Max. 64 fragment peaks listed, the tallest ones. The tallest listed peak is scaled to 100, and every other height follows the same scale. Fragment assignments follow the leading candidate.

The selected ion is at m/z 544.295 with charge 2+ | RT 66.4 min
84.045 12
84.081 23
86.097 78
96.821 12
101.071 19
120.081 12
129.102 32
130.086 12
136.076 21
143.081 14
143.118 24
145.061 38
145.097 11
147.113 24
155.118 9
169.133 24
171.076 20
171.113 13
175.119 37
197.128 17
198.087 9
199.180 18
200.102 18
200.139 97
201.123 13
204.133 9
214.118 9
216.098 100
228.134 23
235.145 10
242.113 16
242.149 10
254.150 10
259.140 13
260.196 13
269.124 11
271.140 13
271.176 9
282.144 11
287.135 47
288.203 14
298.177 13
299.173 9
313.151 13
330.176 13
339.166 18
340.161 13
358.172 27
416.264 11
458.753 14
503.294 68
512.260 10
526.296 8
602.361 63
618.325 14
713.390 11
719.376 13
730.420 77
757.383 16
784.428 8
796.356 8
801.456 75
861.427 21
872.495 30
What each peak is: 84.045 (immonium Q-NH3), 86.097 (immonium L/I), 101.071 (immonium Q), 143.081 (internal AA), 145.061 (b2), 175.119 (y1), 198.087 (b3-H2O), 200.102 (internal AQ), 200.139 (internal QV-CO), 214.118 (internal AAA), 216.098 (b3), 228.134 (internal QV), 242.149 (internal QL), 259.140 (a4), 269.124 (b4-H2O), 271.140 (internal AAQ), 271.176 (y2-NH3), 287.135 (b4), 288.203 (y2), 299.173 (internal AQV), 330.176 (a5), 340.161 (b5-H2O), 358.172 (b5), 416.264 (y3), 503.294 (y4), 602.361 (y5), 713.390 (y6-NH3), 730.420 (y6), 784.428 (y7-NH3), 801.456 (y7), 872.495 (y8)
Proposed peptide: SGAAAQVSQLR
Match confidence: very high
Formula: C44H78N16O16
Monoisotopic mass: 1086.5782 Da
Cleavages seen: 9 of 10
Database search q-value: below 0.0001

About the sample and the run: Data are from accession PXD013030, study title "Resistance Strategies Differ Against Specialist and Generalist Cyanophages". The sample: organism: Synechococcus; treatment: cyanophage infection. Protein digestion was performed with trypsin. The peptide ions were fragmented by HCD; the mass spectrometer was Q Exactive.